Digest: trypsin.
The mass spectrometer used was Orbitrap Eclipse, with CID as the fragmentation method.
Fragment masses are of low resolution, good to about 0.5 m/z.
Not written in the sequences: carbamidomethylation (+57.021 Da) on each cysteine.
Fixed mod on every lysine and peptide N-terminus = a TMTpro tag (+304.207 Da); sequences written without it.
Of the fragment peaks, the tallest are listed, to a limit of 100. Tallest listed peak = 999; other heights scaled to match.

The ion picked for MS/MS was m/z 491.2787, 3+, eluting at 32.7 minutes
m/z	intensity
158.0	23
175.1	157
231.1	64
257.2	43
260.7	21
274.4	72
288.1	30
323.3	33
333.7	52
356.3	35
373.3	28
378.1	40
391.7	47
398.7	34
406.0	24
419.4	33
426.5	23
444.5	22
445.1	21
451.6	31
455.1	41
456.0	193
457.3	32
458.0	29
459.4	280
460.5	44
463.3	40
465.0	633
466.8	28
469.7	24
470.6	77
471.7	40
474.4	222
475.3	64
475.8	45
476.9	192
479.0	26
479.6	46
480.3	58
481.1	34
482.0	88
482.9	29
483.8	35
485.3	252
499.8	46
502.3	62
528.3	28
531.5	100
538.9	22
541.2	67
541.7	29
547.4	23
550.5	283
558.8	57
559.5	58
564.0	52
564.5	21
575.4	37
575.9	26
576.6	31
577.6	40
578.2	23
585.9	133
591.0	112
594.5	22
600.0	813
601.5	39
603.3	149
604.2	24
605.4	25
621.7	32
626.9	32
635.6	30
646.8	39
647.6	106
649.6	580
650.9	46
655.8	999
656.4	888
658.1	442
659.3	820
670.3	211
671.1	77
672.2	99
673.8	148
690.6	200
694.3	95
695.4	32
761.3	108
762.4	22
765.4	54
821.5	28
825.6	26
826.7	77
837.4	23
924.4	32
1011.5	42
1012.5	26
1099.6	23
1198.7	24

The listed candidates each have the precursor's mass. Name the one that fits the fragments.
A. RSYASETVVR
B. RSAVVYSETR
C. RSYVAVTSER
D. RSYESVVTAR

A: RSYASETVVR. The b and y ion matches total 18 for A, 8 for B, 11 for C and 8 for D.

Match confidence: high
Explained peaks: 600.0 is b8++, 649.6 is b9++, 550.5 is b7++, 485.3 is precursor-H2O+++, 474.4 is y4, 690.6 is y6, 175.1 is y1, 603.3 is y5, 591.0 is b8-H2O++, 761.3 is y7, 694.3 is b3-NH3, 475.3 is y4 isotope, 1011.5 is y9, 695.4 is b3-NH3 isotope, 924.4 is y8, 373.3 is y3, 1012.5 is y9 isotope, 1198.7 is b8, 604.2 is y5 isotope, 1099.6 is b7, 762.4 is y7 isotope